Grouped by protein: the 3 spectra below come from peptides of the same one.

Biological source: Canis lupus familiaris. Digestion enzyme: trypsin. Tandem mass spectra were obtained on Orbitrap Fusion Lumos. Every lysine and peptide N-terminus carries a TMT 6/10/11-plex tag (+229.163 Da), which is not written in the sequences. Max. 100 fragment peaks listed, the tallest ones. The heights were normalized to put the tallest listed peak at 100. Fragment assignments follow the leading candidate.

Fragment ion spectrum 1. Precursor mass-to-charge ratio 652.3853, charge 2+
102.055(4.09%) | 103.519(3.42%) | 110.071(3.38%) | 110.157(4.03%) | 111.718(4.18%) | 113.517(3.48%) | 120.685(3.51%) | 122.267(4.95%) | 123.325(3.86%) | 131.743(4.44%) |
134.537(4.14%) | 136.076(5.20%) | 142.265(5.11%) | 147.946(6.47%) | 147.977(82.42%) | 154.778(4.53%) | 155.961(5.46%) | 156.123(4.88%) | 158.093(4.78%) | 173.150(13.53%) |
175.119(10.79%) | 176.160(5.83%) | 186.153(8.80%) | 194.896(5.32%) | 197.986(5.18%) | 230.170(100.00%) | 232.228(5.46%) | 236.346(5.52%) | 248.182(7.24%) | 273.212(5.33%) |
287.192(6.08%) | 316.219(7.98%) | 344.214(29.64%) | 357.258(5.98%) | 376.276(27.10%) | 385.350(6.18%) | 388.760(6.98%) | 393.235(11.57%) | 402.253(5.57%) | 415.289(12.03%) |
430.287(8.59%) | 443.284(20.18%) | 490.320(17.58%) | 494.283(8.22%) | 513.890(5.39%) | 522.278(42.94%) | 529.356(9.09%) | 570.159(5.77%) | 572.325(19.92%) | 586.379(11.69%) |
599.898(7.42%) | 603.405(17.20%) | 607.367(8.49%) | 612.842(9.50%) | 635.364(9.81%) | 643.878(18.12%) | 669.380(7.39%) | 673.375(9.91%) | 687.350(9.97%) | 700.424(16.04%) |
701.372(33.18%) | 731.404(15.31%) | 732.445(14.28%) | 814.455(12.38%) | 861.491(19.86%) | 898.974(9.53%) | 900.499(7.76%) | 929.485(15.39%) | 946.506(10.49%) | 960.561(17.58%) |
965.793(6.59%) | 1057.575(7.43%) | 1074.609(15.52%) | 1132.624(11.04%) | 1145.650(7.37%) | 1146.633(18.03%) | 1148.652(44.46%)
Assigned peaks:
* 102.055 = E immonium
* 230.170 = intact tag
* 316.219 = a1
* 344.214 = b1
* 376.276 = y1
* 415.289 = a2
* 443.284 = b2
* 490.320 = y2
* 572.325 = b3
* 586.379 = y3-NH3
* 603.405 = y3
* 643.878 = precursor-NH3^2
* 673.375 = a4
* 701.372 = b4
* 732.445 = y4
* 814.455 = b5
* 861.491 = y5
* 960.561 = y6
Possible peptides: {"NVEELNK": "near certain, 99%"}

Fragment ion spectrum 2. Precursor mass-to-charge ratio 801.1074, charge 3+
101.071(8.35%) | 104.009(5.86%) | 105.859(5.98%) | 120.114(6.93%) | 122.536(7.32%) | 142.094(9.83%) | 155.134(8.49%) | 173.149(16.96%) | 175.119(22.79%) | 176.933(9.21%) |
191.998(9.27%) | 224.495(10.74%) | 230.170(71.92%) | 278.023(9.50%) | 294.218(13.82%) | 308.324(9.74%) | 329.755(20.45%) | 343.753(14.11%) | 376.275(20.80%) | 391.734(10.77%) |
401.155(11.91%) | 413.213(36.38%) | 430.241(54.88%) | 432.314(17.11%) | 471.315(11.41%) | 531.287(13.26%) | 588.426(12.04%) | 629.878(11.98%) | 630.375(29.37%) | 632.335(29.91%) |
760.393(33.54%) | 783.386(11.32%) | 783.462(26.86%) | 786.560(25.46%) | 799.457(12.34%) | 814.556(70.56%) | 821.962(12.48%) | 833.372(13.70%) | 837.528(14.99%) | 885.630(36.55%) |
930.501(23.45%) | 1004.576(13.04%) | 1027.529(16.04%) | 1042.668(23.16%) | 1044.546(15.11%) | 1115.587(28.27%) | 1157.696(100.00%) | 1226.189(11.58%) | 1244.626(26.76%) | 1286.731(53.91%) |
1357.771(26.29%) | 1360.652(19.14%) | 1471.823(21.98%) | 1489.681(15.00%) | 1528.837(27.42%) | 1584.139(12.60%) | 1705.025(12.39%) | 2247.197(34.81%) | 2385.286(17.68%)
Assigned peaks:
* 101.071 = Q immonium
* 175.119 = y1
* 230.170 = intact tag
* 294.218 = b1^2
* 343.753 = b2^2
* 413.213 = y4-NH3
* 430.241 = y4
* 531.287 = y5
* 632.335 = y6
* 760.393 = y7
* 786.560 = a3
* 814.556 = b3
* 930.501 = y9
* 1027.529 = y10-NH3
* 1042.668 = b5
* 1044.546 = y10
* 1115.587 = y11
* 1157.696 = b6
* 1244.626 = y12
* 1286.731 = b7
* 1357.771 = b8
* 1471.823 = b9
* 1528.837 = b10
Possible peptides: {"KVQVEDEANGLQTTPASR": "near certain, 99%"}

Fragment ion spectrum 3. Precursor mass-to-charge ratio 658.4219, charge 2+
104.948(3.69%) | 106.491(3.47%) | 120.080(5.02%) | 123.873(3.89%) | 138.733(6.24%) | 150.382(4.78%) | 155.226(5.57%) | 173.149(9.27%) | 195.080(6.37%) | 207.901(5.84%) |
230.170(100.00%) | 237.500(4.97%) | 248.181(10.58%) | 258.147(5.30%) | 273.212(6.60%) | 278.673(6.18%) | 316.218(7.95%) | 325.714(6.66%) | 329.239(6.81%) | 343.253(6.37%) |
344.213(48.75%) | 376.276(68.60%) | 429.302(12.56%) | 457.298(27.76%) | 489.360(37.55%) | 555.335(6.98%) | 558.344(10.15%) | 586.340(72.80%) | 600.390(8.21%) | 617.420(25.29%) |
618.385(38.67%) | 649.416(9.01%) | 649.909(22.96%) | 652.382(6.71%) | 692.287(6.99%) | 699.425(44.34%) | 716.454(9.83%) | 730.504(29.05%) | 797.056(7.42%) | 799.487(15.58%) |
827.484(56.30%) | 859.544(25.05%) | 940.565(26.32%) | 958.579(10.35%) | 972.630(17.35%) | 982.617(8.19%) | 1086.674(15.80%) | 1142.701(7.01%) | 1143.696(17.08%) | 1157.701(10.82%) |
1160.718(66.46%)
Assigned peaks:
* 230.170 = intact tag
* 316.218 = a1
* 344.213 = b1
* 376.276 = y1
* 429.302 = a2
* 457.298 = b2
* 489.360 = y2
* 558.344 = a3
* 586.340 = b3
* 600.390 = y3-NH3
* 617.420 = y3
* 649.416 = precursor-H2O^2
* 649.909 = precursor-NH3^2
* 699.425 = b4
* 730.504 = y4
* 799.487 = a5
* 827.484 = b5
* 859.544 = y5
* 940.565 = b6
* 972.630 = y6
Possible peptides: {"NLELQLK": "near certain, 99%"}

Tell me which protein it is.
CAP-Gly domain containing linker protein 1 (CLIP1, A0A8C0PT17).